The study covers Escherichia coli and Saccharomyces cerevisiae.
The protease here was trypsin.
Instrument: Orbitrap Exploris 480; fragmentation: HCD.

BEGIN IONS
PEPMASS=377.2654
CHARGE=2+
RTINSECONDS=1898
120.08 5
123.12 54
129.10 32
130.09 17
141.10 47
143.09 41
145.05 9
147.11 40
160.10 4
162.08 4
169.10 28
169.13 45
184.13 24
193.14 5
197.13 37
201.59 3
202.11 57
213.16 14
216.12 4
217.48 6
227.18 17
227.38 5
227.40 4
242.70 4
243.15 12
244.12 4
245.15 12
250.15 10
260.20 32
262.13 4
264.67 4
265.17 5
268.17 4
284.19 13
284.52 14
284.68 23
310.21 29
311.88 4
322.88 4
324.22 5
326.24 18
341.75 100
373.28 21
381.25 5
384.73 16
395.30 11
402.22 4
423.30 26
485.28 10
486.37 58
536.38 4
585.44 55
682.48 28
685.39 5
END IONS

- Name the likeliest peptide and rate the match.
  - APVLLLK, probability 0.99

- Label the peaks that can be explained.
  147.11 y1; 260.20 y2; 373.28 y3; 486.37 y4; 585.44 y5; 682.48 y6; 341.75 y6²⁺; 169.10 b2; 268.17 b3; 381.25 b4; 129.10 y1-H2O; 130.09 y1-NH3; 250.15 b3-H2O; 141.10 a2; 169.13 int PV-CO; 197.13 int PV; 213.16 int VL; 227.18 int LL; 310.21 int PVL; 326.24 int VLL; 423.30 int PVLL; 536.38 int PVLLL

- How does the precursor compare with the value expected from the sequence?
  +0.3 ppm, based on a calculated m/z of 377.2653.